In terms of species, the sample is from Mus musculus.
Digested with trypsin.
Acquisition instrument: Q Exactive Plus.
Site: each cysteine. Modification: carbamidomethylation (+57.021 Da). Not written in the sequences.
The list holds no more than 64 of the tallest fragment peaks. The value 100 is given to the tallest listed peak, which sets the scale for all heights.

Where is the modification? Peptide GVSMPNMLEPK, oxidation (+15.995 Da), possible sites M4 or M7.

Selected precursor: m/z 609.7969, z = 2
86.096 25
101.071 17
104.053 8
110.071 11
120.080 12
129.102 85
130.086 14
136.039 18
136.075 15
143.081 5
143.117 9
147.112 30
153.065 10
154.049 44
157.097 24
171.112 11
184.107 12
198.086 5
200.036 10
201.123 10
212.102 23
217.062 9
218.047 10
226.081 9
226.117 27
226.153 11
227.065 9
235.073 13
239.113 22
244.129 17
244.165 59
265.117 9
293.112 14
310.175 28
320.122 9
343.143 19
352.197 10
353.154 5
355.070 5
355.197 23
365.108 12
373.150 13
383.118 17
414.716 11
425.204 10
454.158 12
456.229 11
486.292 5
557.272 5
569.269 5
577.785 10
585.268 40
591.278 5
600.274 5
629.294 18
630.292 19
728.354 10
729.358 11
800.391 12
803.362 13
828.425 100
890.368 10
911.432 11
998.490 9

The assignment to M4 agrees with y7²⁺ at 414.716 and y7 at 828.425, while the assignment to M7 does not. The site is M4, and the peptide is written GVSM(ox)PNMLEPK.

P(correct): 0.99
Fragment annotation:
86.096,immonium L/I
104.053,immonium M
129.102,a2
130.086,y1-NH3
147.112,y1
157.097,b2
184.107,internal PN-CO
212.102,internal PN
217.062,internal SM(ox)-H2O
226.117,b3-H2O
226.153,y2-H2O
235.073,internal SM(ox)
244.129,b3
244.165,y2
343.143,internal PNM
355.197,y3-H2O
373.150,b4-H2O
414.716,y7²⁺
456.229,internal PNML
486.292,y4
585.268,internal PNMLE
828.425,y7
911.432,b9-CH4SO
998.490,y9-CH4SO